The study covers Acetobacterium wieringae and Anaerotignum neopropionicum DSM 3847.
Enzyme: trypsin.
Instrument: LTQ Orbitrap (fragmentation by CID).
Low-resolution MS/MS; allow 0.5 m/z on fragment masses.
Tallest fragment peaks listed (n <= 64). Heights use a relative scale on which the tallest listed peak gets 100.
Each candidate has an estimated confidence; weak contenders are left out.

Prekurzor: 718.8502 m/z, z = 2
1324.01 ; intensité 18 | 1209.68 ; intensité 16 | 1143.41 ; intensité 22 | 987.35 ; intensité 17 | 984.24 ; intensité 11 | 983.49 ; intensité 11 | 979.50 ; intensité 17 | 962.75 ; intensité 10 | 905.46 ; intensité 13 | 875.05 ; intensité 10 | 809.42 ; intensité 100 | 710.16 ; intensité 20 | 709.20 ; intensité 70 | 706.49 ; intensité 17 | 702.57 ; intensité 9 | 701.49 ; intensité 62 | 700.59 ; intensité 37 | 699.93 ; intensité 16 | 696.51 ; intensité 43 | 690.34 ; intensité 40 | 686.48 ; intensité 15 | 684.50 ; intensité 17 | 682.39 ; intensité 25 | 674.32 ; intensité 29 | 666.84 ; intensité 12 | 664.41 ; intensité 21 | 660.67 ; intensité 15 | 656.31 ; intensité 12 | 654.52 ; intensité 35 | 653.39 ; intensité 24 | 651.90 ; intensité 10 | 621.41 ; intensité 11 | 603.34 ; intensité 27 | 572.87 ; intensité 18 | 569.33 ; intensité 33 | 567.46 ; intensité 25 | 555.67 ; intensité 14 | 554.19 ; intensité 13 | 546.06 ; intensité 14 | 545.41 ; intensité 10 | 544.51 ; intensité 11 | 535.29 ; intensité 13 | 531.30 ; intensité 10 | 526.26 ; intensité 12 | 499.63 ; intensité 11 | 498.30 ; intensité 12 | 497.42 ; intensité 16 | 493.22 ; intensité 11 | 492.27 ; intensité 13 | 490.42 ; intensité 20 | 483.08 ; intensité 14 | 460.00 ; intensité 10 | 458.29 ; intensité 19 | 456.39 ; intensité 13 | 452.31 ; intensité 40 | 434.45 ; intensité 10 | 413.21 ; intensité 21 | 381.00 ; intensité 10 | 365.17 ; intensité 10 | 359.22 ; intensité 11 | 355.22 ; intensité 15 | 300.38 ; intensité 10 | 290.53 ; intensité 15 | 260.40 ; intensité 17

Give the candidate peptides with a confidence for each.
INDDGIIEDASFK
Confidence: very high
Not ruled out: none in contention

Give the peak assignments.
| m/z | ion |
|---|---|
| 452.31 | y4 |
| 458.29 | b4 |
| 490.42 | y9^2 |
| 497.42 | b5-18 |
| 567.46 | y5 |
| 696.51 | y6 |
| 809.42 | y7 |
| 979.50 | y9 |
| 1143.41 | b11 |
| 1209.68 | y11 |

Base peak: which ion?
Identity of m/z 809.42: y7 - the last 7 residues (IEDASFK), charge 1+.

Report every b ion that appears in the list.
b4 and b11.

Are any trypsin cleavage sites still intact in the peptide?
None were missed.